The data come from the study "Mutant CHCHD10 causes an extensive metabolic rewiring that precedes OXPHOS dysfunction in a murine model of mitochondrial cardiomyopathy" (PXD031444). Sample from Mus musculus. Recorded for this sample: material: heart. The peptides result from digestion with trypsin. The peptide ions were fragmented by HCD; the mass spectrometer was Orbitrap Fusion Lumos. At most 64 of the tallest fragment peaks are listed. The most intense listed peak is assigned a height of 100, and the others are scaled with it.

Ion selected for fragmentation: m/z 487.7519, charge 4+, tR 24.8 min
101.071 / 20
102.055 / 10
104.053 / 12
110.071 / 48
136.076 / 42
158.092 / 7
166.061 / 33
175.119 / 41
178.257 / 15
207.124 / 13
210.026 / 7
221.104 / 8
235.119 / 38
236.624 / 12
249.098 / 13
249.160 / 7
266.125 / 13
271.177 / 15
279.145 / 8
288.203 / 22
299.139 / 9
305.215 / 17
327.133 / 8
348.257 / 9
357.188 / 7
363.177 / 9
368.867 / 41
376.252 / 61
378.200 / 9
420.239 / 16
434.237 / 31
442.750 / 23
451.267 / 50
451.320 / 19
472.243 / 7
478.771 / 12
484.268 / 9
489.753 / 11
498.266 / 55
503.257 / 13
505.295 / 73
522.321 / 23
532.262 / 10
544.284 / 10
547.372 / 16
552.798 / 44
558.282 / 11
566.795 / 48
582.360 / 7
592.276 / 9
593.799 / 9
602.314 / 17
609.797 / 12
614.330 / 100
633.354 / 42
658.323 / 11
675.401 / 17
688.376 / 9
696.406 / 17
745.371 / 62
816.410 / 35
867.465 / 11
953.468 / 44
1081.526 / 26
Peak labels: 175.119 = y(1) +R; 288.203 = y(2) +L; 451.267 = y(3) +Y; 614.330 = y(4) +Y; 745.371 = y(5) +M; 816.410 = y(6) +A; 953.468 = y(7) +H; 1081.526 = y(8) +Q; 609.797 = y(9)++ +H; 658.323 = y(10)++ +P; 376.252 = b(1) +[TMTpro]-A; 505.295 = b(2) +E; 633.354 = b(3) +Q; 867.465 = b(5) +PH; 434.237 = b(5)++; 498.266 = b(6)++ +Q; 566.795 = b(7)++ +H; 378.200 = b(7)+++; 602.314 = b(8)++ +A; 158.092 = y(1)-NH3; 271.177 = y(2)-NH3; 489.753 = b(6)-NH3++; 558.282 = b(7)-NH3++; 593.799 = b(8)-NH3++; 348.257 = a(1); 207.124 = int PH-CO; 235.119 = int PH; 266.125 = int HQ; 299.139 = int YY-CO; 327.133 = int YY; 363.177 = int QPH; 101.071 = Q immonium; 102.055 = E immonium; 104.053 = M immonium; 110.071 = H immonium; 136.076 = Y immonium; 305.215 = tag ion
Possible identities:
- [TMTpro]-AEQPHQHAMYYLR (confidence 0.99)
Modifications: a TMTpro tag on the N-terminus
Formula: C81[13C]7H131N23[15N]2O23S
Mass error: +2.0 ppm
Intensity explained: 72%
Backbone bonds with an ion: 12 of 12
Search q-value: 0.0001
Observed mass: 1946.978 Da
Stretches of unproven order: none